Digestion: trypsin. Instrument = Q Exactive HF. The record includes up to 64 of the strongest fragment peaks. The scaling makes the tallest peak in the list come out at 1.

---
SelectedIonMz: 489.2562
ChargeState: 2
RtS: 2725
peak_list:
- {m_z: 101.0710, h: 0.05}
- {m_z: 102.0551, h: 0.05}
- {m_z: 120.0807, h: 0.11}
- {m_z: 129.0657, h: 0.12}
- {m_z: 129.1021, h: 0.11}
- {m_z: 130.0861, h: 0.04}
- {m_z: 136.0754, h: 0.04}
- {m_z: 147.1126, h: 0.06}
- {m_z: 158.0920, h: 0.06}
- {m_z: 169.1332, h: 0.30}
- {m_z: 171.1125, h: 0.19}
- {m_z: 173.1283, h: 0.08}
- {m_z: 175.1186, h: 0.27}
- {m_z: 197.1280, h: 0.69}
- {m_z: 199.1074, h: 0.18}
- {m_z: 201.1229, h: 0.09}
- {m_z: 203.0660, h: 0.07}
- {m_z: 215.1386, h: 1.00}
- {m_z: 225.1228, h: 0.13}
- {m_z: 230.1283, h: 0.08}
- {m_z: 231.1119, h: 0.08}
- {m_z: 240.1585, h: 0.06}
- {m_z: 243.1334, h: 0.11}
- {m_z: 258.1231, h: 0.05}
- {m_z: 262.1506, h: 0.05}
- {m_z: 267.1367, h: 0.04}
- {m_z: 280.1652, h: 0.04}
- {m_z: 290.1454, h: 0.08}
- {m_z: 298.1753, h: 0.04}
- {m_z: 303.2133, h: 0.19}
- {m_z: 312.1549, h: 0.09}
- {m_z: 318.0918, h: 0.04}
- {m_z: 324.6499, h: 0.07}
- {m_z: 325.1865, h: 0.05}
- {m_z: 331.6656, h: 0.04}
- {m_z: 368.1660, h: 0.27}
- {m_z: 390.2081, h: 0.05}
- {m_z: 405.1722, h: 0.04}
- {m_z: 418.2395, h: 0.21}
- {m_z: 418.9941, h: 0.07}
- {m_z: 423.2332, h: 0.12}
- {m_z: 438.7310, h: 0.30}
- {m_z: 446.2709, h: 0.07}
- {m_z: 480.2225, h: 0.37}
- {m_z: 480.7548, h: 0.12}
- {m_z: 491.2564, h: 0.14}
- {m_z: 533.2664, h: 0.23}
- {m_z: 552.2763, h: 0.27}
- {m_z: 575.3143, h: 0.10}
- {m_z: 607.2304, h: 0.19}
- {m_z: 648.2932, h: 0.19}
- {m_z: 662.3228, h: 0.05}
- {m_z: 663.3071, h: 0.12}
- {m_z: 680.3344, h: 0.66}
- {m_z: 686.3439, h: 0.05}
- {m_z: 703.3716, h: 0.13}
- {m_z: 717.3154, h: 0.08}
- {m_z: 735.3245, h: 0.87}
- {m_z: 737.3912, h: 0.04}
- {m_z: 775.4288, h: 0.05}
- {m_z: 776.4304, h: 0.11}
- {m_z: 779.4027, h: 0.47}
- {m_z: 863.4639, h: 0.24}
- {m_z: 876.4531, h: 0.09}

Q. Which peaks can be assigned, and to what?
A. 101.0710 is Imm-Q, 102.0551 is Imm-E, 120.0807 is Imm-F, 158.0920 is y1-NH3+, 171.1125 is a2+, 175.1186 is y1+, 199.1074 is b2+, 280.1652 is b3-H2O+, 298.1753 is b3+, 325.1865 is int. PVQ, 331.6656 is y5-H2O++, 390.2081 is y6++, 423.2332 is y3+, 438.7310 is y7++, 552.2763 is y4+, 662.3228 is y5-H2O+, 663.3071 is y5-NH3+, 680.3344 is y5+, 779.4027 is y6+, 876.4531 is y7+

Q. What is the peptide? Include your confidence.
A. TPVQETFR (secure)